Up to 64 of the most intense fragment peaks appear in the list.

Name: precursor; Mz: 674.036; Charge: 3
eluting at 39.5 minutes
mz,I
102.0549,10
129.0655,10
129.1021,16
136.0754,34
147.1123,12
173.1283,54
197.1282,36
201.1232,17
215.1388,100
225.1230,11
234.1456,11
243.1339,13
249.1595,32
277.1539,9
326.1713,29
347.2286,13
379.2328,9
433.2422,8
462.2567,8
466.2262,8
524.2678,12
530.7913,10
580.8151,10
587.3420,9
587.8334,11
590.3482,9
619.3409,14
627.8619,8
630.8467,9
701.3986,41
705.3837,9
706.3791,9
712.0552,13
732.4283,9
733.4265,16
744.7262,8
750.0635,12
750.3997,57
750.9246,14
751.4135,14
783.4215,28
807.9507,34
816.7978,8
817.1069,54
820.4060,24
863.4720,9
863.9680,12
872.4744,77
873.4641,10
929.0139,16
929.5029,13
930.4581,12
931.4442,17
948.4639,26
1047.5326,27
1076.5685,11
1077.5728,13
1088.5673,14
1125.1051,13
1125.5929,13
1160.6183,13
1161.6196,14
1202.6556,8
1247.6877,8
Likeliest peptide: YLENVFTGERLPLEALR (90%)
PTMs: none; Monoisotopic mass: 2019.0789 Da; Intensity explained: 25%; Cleavages seen: 6 of 16; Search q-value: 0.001; Taxon: Akkermansia muciniphila; Precursor neutral mass: 2019.086 Da; Order taken from the database: T7-R17
Annotation:
- imm(E), 102.0549
- imm(Y), 136.0754
- a2, 249.1595
- b2, 277.1539
- y11^2, 627.8619
- y12^2, 701.3986
- y13^2, 750.9246
- y14^2, 807.9507
- y15-H2O^2, 863.4720
- y15-H2O^2 M+1, 863.9680
- y15^2, 872.4744
- y16^2, 929.0139
Probably mixed in: EITVDEEARKIFVIVQDDKDLSK [z=4] - y1 147.1123, y2 234.1456, b2 243.1339, y3 347.2286, y4 462.2567, y5 590.3482, y7 820.4060, y8 948.4639, y9 1047.5326, y10 1160.6183

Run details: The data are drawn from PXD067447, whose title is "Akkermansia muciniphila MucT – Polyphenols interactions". The biological material was derived from Akkermansia muciniphila ATCC BAA-835. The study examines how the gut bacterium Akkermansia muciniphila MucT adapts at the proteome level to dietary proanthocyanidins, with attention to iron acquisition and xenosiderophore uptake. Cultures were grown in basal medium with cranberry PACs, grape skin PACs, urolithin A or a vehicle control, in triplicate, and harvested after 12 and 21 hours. Sample conditions: strain: MucT (ATCC BAA-835); material: cells; medium: basal medium; treatment: vehicle control; time: 21 h. Protease: trypsin. MS/MS on Orbitrap Exploris 480, fragmentation by HCD.